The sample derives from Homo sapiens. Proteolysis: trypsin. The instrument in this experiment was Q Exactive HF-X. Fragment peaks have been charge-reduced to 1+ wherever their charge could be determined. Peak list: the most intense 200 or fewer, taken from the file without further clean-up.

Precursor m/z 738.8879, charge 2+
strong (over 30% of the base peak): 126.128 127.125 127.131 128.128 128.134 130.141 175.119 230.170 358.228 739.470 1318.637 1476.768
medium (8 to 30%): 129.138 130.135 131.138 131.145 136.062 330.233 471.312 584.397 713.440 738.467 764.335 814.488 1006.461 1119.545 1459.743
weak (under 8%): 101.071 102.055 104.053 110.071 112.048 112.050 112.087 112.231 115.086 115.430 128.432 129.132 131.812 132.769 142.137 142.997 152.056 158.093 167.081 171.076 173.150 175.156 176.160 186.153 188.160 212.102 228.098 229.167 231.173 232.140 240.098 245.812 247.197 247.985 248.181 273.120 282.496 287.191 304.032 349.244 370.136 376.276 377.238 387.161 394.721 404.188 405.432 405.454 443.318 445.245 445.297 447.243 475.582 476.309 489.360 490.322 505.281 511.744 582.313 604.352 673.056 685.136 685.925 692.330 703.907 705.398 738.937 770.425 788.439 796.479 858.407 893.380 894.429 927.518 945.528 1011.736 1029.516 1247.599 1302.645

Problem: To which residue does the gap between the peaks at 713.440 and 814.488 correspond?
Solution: The separation is 101.048, consistent with threonine (T) at residue mass 101.048.

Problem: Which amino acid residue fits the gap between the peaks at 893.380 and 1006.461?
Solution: The interval measures 113.081 and matches leucine or isoleucine (L/I), residue mass 113.084.

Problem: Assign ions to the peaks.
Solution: 175.119 y(1) +R, 404.188 y(3) +ND, 764.335 y(6) +TMQ, 893.380 y(7) +E, 1006.461 y(8) +L, 1119.545 y(9) +I, 358.228 b(1) +[TMT6plex]-Q, 471.312 b(2) +I, 584.397 b(3) +L, 713.440 b(4) +E, 814.488 b(5) +T, 945.528 b(6) +M, 1302.645 b(9) +QND, 158.093 y(1)-NH3, 273.120 y(2)-NH3, 387.161 y(3)-NH3, 796.479 b(5)-H2O, 927.518 b(6)-H2O, 330.233 a(1), 443.318 a(2), 1476.768 precursor, 101.071 Q immonium, 102.055 E immonium, 104.053 M immonium, 112.087 R-NH3 immonium, 230.170 tag ion, 126.128 reporter, 127.125 reporter, 127.131 reporter, 128.128 reporter, 128.134 reporter, 129.132 reporter, 129.138 reporter, 130.135 reporter, 130.141 reporter, 131.138 reporter, 131.145 reporter, 231.173 tag ion iso1

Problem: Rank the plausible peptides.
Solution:
  [TMT6plex]-QILETMQNDR (99%)